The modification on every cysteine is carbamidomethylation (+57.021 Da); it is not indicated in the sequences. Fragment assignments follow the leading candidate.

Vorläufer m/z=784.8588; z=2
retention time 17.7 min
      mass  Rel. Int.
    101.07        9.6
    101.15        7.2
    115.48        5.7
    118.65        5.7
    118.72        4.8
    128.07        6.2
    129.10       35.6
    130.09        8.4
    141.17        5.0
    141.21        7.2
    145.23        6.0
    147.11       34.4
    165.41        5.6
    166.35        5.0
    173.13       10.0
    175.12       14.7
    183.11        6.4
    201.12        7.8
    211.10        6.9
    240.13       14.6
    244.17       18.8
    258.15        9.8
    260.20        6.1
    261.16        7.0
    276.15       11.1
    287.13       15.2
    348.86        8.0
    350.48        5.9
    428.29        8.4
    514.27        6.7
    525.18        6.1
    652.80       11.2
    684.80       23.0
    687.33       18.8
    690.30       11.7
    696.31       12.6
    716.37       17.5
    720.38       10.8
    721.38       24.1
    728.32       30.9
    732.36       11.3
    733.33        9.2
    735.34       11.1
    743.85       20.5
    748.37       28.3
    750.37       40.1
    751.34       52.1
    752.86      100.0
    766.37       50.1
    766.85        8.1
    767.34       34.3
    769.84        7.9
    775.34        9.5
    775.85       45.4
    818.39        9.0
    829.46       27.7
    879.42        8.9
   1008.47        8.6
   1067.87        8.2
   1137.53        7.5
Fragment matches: 147.11: y1, 276.15: y2, 751.34: y7, 879.42: y8, 1008.47: y9, 1137.53: y10, 684.80: y13^2, 728.32: y14^2, 201.12: b2, 258.15: b3, 690.30: b7, 818.39: b8, 129.10: y1-H2O, 130.09: y1-NH3, 687.33: y7-CH4SO, 733.33: y7-H2O, 652.80: y13-CH4SO^2, 696.31: y14-CH4SO^2, 183.11: b2-H2O, 240.13: b3-H2O, 173.13: a2, 752.86: prec-CH4SO^2, 775.85: prec-H2O^2
Assignment: LSGSSEEKPSSGM(+15.99)EK
Match confidence: near certain
Molecular formula: C62H105N17O28S
Calculated monoisotopic mass: 1567.7036 Da
Backbone bonds with an ion: 9 of 14
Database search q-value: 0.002
Protein match: NADH:ubiquinone oxidoreductase intermediate-associated protein 30 domain-containing protein (AXG93_3658s1030, A0A176VM39)
Protein's organism: Marchantia polymorpha
Observed mass: 1567.703 Da

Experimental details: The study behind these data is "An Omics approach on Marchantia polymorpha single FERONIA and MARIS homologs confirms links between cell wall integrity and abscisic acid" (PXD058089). Species of origin: Marchantia polymorpha. Sample details: run type: fraction series; material: thallus with rhizoids; pooled conditions: Tak-1, Tak-2, Mpfer-1, Mpmri-1; extract: strong cation exchange fractionation; fraction: SCX fraction 5. Peptides were generated by digestion with trypsin. MS/MS on Q Exactive Plus, fragmentation by HCD.